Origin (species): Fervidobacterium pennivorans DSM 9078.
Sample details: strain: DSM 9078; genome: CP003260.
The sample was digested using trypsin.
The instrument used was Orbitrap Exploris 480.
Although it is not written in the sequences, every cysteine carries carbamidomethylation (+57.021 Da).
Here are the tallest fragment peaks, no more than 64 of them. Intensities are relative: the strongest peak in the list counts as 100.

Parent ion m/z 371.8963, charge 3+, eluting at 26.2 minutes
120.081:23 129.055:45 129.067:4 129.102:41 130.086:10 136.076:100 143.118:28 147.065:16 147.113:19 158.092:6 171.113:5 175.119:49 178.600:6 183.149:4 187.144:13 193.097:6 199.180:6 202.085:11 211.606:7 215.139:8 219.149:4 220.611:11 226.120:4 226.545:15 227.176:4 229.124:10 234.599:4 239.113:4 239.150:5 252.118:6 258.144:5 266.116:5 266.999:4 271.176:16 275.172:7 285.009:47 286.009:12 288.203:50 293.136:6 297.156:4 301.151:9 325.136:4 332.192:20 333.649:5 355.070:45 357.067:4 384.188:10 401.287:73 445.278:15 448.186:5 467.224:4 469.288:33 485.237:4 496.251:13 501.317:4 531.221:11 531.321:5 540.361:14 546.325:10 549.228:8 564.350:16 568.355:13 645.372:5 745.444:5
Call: VRVNVTIGQK
Estimated probability: 0.99
Molecular formula: C48H88N16O14 | Precursor mass error: +0.4 ppm | Matched intensity: 22% | Order taken from the database: V1-N4
Peak identities: y(1) +K 147.113; y(2) +Q 275.172; y(3) +G 332.192; y(4) +I 445.278; y(5) +T 546.325; b(4) 469.288; b(5) +V 568.355; y(1)-H2O 129.102; y(1)-NH3 130.086; y(2)-NH3 258.144; b(2)-NH3 239.150; b(2)-NH3^2 120.081; a(5) 540.361